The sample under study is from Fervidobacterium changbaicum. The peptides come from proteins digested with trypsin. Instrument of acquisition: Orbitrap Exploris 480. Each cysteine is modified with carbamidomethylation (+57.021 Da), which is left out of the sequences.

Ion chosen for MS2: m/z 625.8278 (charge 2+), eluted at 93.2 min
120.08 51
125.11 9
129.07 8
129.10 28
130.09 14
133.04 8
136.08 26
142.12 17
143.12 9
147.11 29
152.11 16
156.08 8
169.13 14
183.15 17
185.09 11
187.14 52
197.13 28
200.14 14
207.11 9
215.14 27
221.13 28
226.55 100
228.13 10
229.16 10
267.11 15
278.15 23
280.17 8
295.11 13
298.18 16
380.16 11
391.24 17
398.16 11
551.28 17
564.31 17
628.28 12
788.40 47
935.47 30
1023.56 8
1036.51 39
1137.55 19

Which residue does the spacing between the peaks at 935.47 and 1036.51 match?
The distance between the peaks is 101.04, which fits the residue mass of threonine (T), 101.05.

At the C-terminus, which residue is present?
K = lysine.

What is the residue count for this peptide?
Its length is 10 residues.

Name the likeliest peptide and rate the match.
LTTFYSFLMK
Confidence: 0.99

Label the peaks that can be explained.
imm(F)	120.08
y1-H2O	129.10
y1-NH3	130.09
imm(Y)	136.08
y1	147.11
a2	187.14
b2-H2O	197.13
b2	215.14
y2	278.15
b3-H2O	298.18
y3	391.24
y6	788.40
y7	935.47
y8	1036.51
y9	1137.55